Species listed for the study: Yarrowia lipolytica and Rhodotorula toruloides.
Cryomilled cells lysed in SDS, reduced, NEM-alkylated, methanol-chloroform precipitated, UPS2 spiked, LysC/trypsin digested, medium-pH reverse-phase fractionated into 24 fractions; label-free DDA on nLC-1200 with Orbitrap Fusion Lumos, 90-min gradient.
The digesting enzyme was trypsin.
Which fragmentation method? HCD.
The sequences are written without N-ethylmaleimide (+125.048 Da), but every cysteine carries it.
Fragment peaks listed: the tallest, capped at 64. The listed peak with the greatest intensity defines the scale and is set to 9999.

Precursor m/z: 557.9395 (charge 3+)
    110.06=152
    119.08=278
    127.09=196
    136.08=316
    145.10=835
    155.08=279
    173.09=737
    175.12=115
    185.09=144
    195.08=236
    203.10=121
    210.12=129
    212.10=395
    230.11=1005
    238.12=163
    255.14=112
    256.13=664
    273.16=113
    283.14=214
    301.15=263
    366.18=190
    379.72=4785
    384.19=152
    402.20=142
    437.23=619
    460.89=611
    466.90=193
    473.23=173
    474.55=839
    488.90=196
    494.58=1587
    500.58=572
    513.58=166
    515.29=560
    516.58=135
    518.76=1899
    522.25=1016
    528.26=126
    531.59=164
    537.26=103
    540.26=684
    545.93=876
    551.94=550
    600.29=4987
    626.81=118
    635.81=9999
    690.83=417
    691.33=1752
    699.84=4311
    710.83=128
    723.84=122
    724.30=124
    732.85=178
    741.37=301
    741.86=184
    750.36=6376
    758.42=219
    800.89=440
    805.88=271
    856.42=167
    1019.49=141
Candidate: ATTQAYYDSRPVGSR (near certain)
Mods: none; Elemental formula: C71H110N22O25; Monoisotopic mass: 1670.8012 Da; Mass error: -2.7 ppm; Matched intensity: 83%; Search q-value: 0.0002; Neutral mass: 1670.797 Da; Order not shown by the fragments: S9-R10, P11-S14
Identified fragments: imm(Y) at 136.08, a2+ at 145.10, b2-H2O+ at 155.08, b2+ at 173.09, y1+ at 175.12, TT-H2O internal at 185.09, TT internal at 203.10, TQ-H2O internal at 212.10, TQ internal at 230.11, b3-H2O+ at 256.13, TQA-H2O internal at 283.14, TQA internal at 301.15, y7++ at 379.72, b4-H2O+ at 384.19, b4+ at 402.20, y8++ at 437.23, y12+++ at 466.90, b5+ at 473.23, y13+++ at 500.58, y5+ at 515.29, y9++ at 518.76, prec-H2O+++ at 551.94, y10++ at 600.29, y11-H2O++ at 626.81, y11++ at 635.81, y12-H2O++ at 690.83, y12-NH3++ at 691.33, y12++ at 699.84, y13-NH3++ at 741.86, y13++ at 750.36, y7+ at 758.42, y14++ at 800.89, y8-NH3+ at 856.42, y9-NH3+ at 1019.49